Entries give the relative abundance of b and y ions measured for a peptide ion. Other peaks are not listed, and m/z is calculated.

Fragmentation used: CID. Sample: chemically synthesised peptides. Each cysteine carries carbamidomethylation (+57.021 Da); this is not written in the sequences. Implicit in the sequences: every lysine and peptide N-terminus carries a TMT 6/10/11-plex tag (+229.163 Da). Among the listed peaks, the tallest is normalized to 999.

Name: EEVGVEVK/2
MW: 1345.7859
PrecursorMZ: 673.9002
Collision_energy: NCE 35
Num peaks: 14
359.213 390 b(1)
376.276 559 y(1)
475.344 789 y(2)
488.255 969 b(2)
587.324 589 b(3)
604.387 500 y(3)
644.345 330 b(4)
703.455 190 y(4)
743.414 440 b(5)
760.477 999 y(5)
859.545 589 y(6)
872.456 649 b(6)
971.525 370 b(7)
988.588 430 y(7)

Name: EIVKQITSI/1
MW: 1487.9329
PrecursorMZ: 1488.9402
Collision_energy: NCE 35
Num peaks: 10
472.297 30 b(2)
571.365 80 b(3)
918.582 180 y(6)
928.623 470 b(4)
1017.651 100 y(7)
1056.682 999 b(5)
1130.735 190 y(8)
1169.766 869 b(6)
1270.813 470 b(7)
1357.846 340 b(8)

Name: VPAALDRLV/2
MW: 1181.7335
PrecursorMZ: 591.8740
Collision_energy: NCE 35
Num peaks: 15
231.170 30 y(2)
329.239 370 b(1)
387.271 200 y(3)
427.758 10 y(8)++
476.793 270 b(7)++
497.328 30 b(3)
502.298 20 y(4)
533.335 150 b(8)++
568.366 70 b(4)
615.382 10 y(5)
681.450 50 b(5)
686.420 20 y(6)
757.457 20 y(7)
796.477 190 b(6)
854.509 999 y(8)

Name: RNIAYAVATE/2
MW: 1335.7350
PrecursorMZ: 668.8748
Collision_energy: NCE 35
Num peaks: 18
249.108 70 y(2)
320.145 20 y(3)
386.271 30 b(1)
419.214 10 y(4)
424.253 150 b(5)++
459.772 390 b(6)++
490.251 50 y(5)
500.314 70 b(2)
509.306 849 b(7)++
544.824 999 b(8)++
595.348 669 b(9)++
613.398 80 b(3)
653.314 70 y(6)
684.435 50 b(4)
847.499 110 b(5)
918.536 190 b(6)
1017.604 230 b(7)
1088.641 190 b(8)

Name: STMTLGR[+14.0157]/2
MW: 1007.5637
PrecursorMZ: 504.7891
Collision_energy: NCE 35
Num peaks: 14
189.135 360 y(1)
230.648 330 y(4)++
246.156 40 y(2)
317.202 120 b(1)
346.692 10 y(6)++
359.240 80 y(3)
418.250 110 b(2)
460.288 110 y(4)
549.290 180 b(3)
591.328 90 y(5)
650.338 280 b(4)
692.376 200 y(6)
763.422 390 b(5)
820.444 999 b(6)

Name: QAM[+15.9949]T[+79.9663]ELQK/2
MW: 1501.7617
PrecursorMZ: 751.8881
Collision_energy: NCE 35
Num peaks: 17
358.229 470 b(1)
376.276 999 y(1)
429.266 370 b(2)
464.241 30 y(5)++
504.334 689 y(2)
537.759 40 y(6)++
573.277 20 y(7)++
576.301 280 b(3)
617.418 989 y(3)
746.461 619 y(4)
757.315 20 b(4)
886.358 220 b(5)
927.475 100 y(5)
999.442 350 b(6)
1074.510 80 y(6)
1127.500 450 b(7)
1145.547 340 y(7)

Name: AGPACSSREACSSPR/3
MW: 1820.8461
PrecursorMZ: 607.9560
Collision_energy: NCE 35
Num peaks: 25
175.119 33 y(1)
272.172 115 y(2)
301.207 115 b(1)
358.229 197 b(2)
359.204 98 y(3)
446.236 147 y(4)
455.282 16 b(3)
481.727 33 y(8)++
508.761 246 b(8)++
525.243 115 y(9)++
526.319 410 b(4)
568.759 82 y(10)++
573.282 229 b(9)++
648.775 49 y(11)++
677.304 377 y(6)
684.293 33 y(12)++
686.349 246 b(5)
688.816 180 b(11)++
732.332 393 b(12)++
761.330 999 y(14)++
773.381 115 b(6)
775.848 819 b(13)++
806.346 328 y(7)
824.374 328 b(14)++
860.413 65 b(7)

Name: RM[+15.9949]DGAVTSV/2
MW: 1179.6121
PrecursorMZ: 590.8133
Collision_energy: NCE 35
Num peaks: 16
205.118 91 y(2)
306.166 182 y(3)
353.181 30 b(4)++
386.271 61 b(1)
388.700 91 b(5)++
405.234 30 y(4)
438.234 424 b(6)++
476.271 61 y(5)
488.758 575 b(7)++
532.274 818 b(8)++
533.307 515 b(2)
648.334 999 b(3)
776.392 61 b(5)
795.355 30 y(8)
875.461 242 b(6)
976.508 61 b(7)

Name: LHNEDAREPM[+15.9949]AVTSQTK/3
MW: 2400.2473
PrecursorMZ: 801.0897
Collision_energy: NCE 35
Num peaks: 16
343.254 50 b(1)
376.276 50 y(1)
477.323 50 y(2)
533.286 50 b(7)++
597.807 150 b(8)++
605.382 50 y(3)
692.414 100 y(4)
723.399 100 b(4)
755.370 50 b(11)++
782.422 799 y(12)++
793.462 100 y(5)
838.426 999 b(5)
839.935 400 y(13)++
961.478 100 y(15)++
963.567 50 y(7)
1030.007 200 y(16)++

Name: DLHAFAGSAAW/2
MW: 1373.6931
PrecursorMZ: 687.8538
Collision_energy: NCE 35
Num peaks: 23
276.134 26 y(2)
345.197 51 b(1)
407.226 115 b(5)++
434.203 13 y(4)
442.745 192 b(6)++
458.281 26 b(2)
471.256 282 b(7)++
514.772 243 b(8)++
550.290 461 b(9)++
562.262 51 y(6)
585.809 999 b(10)++
595.340 128 b(3)
666.377 141 b(4)
709.330 38 y(7)
780.367 26 y(8)
813.446 205 b(5)
884.483 192 b(6)
917.426 13 y(9)
941.504 128 b(7)
1028.536 38 b(8)
1030.510 26 y(10)
1099.573 38 b(9)
1170.610 38 b(10)